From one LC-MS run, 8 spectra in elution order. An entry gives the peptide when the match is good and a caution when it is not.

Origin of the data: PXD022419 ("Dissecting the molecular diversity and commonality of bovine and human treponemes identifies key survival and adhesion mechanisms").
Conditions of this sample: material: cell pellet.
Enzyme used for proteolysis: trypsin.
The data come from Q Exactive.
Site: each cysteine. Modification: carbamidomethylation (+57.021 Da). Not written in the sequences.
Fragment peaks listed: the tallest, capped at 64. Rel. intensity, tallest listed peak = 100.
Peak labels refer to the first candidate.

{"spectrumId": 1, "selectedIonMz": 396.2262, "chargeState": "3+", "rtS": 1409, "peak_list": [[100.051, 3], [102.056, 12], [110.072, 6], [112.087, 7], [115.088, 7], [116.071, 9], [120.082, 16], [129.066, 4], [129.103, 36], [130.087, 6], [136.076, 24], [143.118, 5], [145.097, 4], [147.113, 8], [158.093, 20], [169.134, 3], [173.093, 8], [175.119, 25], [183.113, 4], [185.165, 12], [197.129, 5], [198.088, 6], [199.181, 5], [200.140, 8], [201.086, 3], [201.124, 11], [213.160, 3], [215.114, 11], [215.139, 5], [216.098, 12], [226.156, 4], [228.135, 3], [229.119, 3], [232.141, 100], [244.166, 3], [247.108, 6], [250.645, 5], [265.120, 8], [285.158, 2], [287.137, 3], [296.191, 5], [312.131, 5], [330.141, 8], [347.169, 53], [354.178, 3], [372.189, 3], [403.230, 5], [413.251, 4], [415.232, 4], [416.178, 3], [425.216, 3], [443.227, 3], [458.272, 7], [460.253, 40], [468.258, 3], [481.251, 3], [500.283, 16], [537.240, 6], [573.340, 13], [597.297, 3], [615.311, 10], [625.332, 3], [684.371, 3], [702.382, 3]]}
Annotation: nothing assigned
Leading candidate: no confident match
Part of the spectrum fits: AKNTAEIIDGR, 3+, precursor 396.55. Ions: y1 175.119, b2 200.140, y2 232.141, y3 347.169, b4 415.232, y4 460.253, b6 615.311, y6 702.382

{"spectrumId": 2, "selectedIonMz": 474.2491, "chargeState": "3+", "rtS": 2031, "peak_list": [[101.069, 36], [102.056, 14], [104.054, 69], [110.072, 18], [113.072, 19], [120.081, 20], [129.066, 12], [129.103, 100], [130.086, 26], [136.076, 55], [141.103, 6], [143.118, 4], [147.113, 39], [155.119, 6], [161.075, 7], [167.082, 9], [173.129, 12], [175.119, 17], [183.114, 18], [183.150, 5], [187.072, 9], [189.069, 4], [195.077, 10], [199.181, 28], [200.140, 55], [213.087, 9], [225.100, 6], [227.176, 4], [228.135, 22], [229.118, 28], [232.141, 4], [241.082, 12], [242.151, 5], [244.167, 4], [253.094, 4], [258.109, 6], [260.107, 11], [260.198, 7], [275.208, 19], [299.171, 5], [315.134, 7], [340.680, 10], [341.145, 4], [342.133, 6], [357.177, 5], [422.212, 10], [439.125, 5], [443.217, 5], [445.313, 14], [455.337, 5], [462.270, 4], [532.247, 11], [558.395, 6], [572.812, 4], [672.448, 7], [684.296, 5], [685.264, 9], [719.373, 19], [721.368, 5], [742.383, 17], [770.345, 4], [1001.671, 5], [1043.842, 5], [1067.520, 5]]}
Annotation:
- 147.113: y1 +K
- 275.208: y2 +K
- 445.313: y4 +AV
- 558.395: y5 +L
- 672.448: y6 +N
- 129.066: b2 +AG
- 260.107: b3 +M
- 129.103: y1-H2O
- 130.086: y1-NH3
- 572.812: y10-NH3++
- 101.069: a2
- 299.171: int(NLA)
- 102.056: imm E
- 104.054: imm M
Leading candidate: AGMQETMNLAVKK
Est. probability: 0.95

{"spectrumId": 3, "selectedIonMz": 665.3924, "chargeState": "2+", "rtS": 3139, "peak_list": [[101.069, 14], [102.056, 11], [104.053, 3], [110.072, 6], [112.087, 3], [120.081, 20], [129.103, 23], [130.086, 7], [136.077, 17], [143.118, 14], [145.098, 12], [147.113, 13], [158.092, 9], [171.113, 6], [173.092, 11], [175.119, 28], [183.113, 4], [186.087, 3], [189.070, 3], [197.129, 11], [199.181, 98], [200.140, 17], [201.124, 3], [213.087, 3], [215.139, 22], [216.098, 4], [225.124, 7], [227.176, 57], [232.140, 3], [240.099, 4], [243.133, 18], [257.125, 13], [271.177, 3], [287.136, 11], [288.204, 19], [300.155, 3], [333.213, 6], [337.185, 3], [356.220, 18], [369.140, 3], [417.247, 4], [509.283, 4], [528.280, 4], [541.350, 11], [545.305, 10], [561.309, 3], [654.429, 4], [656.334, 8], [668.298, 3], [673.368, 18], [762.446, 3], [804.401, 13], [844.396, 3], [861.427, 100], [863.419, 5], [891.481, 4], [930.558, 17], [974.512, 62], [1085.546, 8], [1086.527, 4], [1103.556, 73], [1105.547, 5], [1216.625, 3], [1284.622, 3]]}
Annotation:
- 147.113: y1 +K
- 333.213: y3 +SV
- 930.558: y10
- 173.092: b2 +TA
- 287.136: b3 +N
- 129.103: y1-H2O
- 130.086: y1-NH3
- 145.098: a2
Leading candidate: TANIGGSILAVSVK
Est. probability: 0.45
Other candidates: something unlisted (prob. 0.55)
Likely also present: LLELGMQQEIR, 2+, precursor 665.37. Ions: y1 175.119, b2 227.176, y2 288.204, b3 356.220, y3 417.247, y4 545.305, y5 673.368, y6 804.401, y7 861.427, y8 974.512, y9 1103.556

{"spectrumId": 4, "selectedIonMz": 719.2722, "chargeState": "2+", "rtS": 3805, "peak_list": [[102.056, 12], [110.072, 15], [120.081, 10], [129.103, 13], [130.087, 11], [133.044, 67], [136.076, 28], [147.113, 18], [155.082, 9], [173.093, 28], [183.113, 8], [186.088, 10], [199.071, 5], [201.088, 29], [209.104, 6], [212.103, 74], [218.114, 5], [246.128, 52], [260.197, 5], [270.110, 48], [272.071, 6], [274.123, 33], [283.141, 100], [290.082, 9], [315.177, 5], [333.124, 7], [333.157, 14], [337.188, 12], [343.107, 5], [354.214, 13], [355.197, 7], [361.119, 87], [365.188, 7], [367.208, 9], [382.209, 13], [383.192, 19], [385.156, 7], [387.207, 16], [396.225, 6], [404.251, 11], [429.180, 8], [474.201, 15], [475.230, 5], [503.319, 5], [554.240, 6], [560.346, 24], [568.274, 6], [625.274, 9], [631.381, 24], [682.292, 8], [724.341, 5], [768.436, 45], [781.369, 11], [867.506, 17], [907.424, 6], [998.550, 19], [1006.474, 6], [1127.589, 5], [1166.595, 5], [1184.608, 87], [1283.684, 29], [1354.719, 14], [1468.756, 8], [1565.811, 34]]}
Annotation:
- 102.056: imm E
- 120.081: imm F
- 133.044: imm C(cam)
- 136.076: imm Y
Leading candidate: YCDEYYTYNF
Est. probability: 0.60
Other candidates: something unlisted (prob. 0.40)
Likely also present: AECLLPNAVGEMVHAGVGSIK, 3+, precursor 718.04. Ions: y1 147.113, b2 201.088, y2 260.197, b3 361.119, y4 404.251, b4 474.201, y5 503.319, y7 631.381, y8 768.436, y9 867.506, y10 998.550, y11 1127.589, y12 1184.608, y13 1283.684, y14 1354.719, y15 1468.756, y16 1565.811

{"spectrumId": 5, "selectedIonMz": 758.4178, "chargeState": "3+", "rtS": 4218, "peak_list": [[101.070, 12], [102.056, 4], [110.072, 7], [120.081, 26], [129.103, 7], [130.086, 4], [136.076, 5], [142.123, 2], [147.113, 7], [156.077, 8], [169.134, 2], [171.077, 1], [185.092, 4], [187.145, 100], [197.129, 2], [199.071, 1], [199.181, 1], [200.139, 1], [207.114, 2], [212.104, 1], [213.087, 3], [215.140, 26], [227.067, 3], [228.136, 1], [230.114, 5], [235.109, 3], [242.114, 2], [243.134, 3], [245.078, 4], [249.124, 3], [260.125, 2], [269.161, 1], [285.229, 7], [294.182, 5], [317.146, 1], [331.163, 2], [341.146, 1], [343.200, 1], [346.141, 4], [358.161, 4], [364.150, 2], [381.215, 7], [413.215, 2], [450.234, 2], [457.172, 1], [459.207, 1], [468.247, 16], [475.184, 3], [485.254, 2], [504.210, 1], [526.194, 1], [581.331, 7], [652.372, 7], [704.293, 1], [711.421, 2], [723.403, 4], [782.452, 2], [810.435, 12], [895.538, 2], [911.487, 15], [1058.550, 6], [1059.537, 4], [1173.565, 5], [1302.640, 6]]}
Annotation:
- 156.077: y1 +H
- 269.161: y2 +L
- 413.215: y4 +GS
- 207.114: y4++
- 485.254: b4
- 711.421: b6 +IL
- 782.452: b7 +A
- 895.538: b8 +L
- 101.070: imm Q
- 102.056: imm E
- 110.072: imm H
- 136.076: imm Y
Leading candidate: LYAHILALLPDQGVENIGSLH
Est. probability: 0.70
Other candidates: something unlisted (prob. 0.30)
Likely also present: TLEDFTSAALSSFK, 2+, precursor 758.88. Ions: y1 147.113, b2 215.140, y2 294.182, y3 381.215, b4 459.207, y4 468.247, y5 581.331, y6 652.372, y7 723.403, y8 810.435, y9 911.487, y10 1058.550

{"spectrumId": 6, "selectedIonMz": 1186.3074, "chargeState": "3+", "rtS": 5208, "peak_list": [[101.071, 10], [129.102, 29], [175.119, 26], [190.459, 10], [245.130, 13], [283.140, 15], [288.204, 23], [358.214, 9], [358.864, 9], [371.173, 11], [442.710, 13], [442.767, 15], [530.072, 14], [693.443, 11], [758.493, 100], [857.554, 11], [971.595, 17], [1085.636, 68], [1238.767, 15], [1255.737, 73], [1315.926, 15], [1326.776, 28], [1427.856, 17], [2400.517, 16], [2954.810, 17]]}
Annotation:
- 175.119: y1 +R
- 288.204: y2 +L
- 758.493: y6
- 857.554: y7 +V
- 971.595: y8 +N
- 1085.636: y9 +N
- 1255.737: y11 +AV
- 1326.776: y12 +A
- 1427.856: y13 +T
- 371.173: int(PLC)
- 101.071: imm Q
Leading candidate: IIKEFEPLCVEMEGAAIAQTAAVNNVPFIILR
Est. probability: 0.90

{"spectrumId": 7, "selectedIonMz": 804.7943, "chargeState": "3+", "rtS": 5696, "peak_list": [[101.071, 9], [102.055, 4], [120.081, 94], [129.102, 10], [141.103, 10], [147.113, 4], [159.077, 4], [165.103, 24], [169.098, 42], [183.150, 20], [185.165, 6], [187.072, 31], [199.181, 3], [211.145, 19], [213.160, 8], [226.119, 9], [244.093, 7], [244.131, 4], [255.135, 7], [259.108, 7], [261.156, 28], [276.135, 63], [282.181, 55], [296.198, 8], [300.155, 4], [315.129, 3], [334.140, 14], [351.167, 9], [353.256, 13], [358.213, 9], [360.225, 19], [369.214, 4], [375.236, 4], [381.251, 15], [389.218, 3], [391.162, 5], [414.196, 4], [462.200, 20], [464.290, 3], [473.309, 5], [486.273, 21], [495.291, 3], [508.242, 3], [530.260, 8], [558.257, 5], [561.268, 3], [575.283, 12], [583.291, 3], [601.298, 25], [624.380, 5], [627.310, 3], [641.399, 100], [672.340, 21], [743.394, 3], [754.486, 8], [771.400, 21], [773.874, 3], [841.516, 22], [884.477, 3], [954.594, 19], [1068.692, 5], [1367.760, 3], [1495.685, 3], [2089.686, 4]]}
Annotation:
- 147.113: y1 +K
- 261.156: y2 +N
- 360.225: y3 +V
- 473.309: y4 +L
- 641.399: y6 +PA
- 754.486: y7 +I
- 841.516: y8 +S
- 954.594: y9 +L
- 187.072: b2 +GE
- 334.140: b3 +F
- 462.200: b4 +Q
- 575.283: b5 +I
- 672.340: b6 +P
- 129.102: y1-H2O
- 244.131: y2-NH3
- 558.257: b5-NH3
- 159.077: a2
- 141.103: int(PA-CO)
- 169.098: int(PA)
- 183.150: int(IP-CO)
- 185.165: int(VL-CO)
- 211.145: int(IP)
- 213.160: int(VL)
- 244.093: int(QD)
- 276.135: int(FQ)
- 282.181: int(IPA)
- 315.129: int(QDA)
- 358.213: int(PLF)
- 369.214: int(SIPA)
- 381.251: int(PALV)
- 389.218: int(FQI)
- 391.162: int(FQD)
- 486.273: int(FQIP)
- 495.291: int(PALVN)
- 601.298: int(PLFQD)
- 101.071: imm Q
- 102.055: imm E
- 120.081: imm F
Leading candidate: GEFQIPLFQDAVLLSIPALVNK
Est. probability: 0.99

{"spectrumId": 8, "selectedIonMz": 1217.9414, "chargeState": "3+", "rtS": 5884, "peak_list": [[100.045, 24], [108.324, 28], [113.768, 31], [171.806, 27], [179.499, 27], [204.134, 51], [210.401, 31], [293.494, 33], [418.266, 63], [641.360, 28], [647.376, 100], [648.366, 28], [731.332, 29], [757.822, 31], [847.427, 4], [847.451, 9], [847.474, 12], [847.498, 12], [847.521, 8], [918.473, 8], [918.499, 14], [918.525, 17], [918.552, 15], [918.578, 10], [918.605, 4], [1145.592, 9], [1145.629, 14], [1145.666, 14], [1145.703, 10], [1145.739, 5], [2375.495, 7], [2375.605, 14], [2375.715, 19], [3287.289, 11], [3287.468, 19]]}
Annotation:
- 204.134: y2 +GK
- 418.266: y4 +TL
- 647.376: y6 +TQ
- 847.498: y8 +SI
- 918.525: y9 +A
- 1145.666: y11 +NI
Leading candidate: NLNGSIETQAASVAQSSSSVEEM(ox)VANIASITQTLGK
Est. probability: 0.60
Other candidates: something unlisted (prob. 0.40)